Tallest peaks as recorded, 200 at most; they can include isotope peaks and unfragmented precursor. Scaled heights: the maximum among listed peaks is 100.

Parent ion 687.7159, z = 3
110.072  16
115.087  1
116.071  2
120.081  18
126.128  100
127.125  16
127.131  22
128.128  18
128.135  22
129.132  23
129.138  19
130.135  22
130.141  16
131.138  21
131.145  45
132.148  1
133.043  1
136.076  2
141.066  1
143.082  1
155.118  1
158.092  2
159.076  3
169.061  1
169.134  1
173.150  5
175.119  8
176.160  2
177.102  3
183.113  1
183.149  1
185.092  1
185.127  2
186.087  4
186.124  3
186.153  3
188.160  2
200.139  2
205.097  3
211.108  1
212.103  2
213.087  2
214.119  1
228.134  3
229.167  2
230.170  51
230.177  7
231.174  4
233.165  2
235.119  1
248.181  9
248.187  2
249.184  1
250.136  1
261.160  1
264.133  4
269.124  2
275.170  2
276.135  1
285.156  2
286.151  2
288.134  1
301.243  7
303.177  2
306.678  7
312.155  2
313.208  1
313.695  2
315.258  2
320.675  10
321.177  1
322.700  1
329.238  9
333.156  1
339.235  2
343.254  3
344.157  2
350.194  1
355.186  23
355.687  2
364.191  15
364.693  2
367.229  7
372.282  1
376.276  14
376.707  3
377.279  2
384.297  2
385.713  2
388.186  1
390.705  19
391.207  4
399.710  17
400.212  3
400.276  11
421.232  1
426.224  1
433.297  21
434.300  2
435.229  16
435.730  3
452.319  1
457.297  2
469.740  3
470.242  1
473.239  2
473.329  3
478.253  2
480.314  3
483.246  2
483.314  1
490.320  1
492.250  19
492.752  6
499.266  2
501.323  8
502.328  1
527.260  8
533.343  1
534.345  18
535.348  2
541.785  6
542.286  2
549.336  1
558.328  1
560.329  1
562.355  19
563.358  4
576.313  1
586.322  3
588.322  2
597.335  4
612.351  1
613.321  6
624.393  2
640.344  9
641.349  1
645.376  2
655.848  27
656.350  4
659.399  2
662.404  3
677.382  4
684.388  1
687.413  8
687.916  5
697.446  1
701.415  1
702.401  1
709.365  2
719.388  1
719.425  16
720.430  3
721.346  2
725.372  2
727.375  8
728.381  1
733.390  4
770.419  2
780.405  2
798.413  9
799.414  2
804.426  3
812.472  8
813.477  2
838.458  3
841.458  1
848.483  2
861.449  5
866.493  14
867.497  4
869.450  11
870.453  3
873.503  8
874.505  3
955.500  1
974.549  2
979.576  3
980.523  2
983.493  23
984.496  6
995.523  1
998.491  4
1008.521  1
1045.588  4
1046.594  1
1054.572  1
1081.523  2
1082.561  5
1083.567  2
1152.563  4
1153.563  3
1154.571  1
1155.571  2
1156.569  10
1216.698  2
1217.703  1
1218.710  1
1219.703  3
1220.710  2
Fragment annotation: {"110.072": "imm. H", "115.087": "internal-AA-CO", "120.081": "imm. F", "126.128": "reporter", "127.125": "reporter", "127.131": "reporter", "128.128": "reporter", "128.135": "reporter", "129.132": "reporter", "129.138": "reporter", "130.135": "reporter", "130.141": "reporter", "131.138": "reporter", "131.145": "reporter", "132.148": "reporter isotope", "133.043": "imm. C(cam)", "141.066": "internal-SA-H2O", "143.082": "internal-AA", "158.092": "internal-AN-CO", "159.076": "internal-SA", "177.102": "internal-FG-CO", "186.087": "internal-AN", "186.124": "internal-NV-CO", "205.097": "internal-FG", "214.119": "internal-NV", "230.170": "cleaved tag", "231.174": "cleaved tag isotope", "233.165": "internal-IF-CO", "261.160": "internal-IF", "264.133": "b2^2", "285.156": "internal-ANV", "320.675": "b3^2", "321.177": "b3^2 isotope", "322.700": "y4-H2O^2", "333.156": "internal-FGQ", "339.235": "a1", "344.157": "internal-SAAN", "355.186": "b4-H2O^2", "355.687": "b4-H2O^2 isotope", "364.191": "b4^2", "364.693": "b4^2 isotope", "367.229": "b1", "376.276": "y1", "377.279": "y1 isotope", "390.705": "b5-H2O^2", "391.207": "b5-H2O^2 isotope", "399.710": "b5^2", "400.212": "b5^2 isotope", "426.224": "b6-H2O^2", "433.297": "y2", "434.300": "y2 isotope", "435.229": "b6^2", "435.730": "b6^2 isotope", "483.246": "b7-H2O^2", "492.250": "b7^2", "492.752": "b7^2 isotope", "499.266": "a2", "527.260": "b2", "534.345": "y3", "535.348": "y3 isotope", "541.785": "b8^2", "542.286": "b8^2 isotope", "612.351": "a3", "640.344": "b3", "641.349": "b3 isotope", "645.376": "y4-NH3", "662.404": "y4", "701.415": "y5-H2O", "702.401": "y5-NH3", "709.365": "b4-H2O", "719.425": "y5", "720.430": "y5 isotope", "727.375": "b4", "728.381": "b4 isotope", "770.419": "a5", "780.405": "b5-H2O", "798.413": "b5", "799.414": "b5 isotope", "841.458": "a6", "848.483": "y6-H2O", "866.493": "y6", "867.497": "y6 isotope", "869.450": "b6", "870.453": "b6 isotope", "955.500": "a7", "979.576": "y7", "983.493": "b7", "984.496": "b7 isotope", "1054.572": "a8", "1082.561": "b8", "1083.567": "b8 isotope"}
Putative peptide: (tmt)-HC(cam)LSAANVIFGQTGK(tmt), near certain, 99%
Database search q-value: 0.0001; Neutral mass: 2060.126 Da

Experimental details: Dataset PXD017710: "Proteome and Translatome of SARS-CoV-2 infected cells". Sampled organism(s): Homo sapiens. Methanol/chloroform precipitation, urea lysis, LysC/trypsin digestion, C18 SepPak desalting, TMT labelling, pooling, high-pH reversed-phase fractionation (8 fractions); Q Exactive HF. Recorded for this sample: run type: fraction series; material: cells; fraction: 8. Digest: trypsin. Instrument: Q Exactive HF (fragmentation by HCD).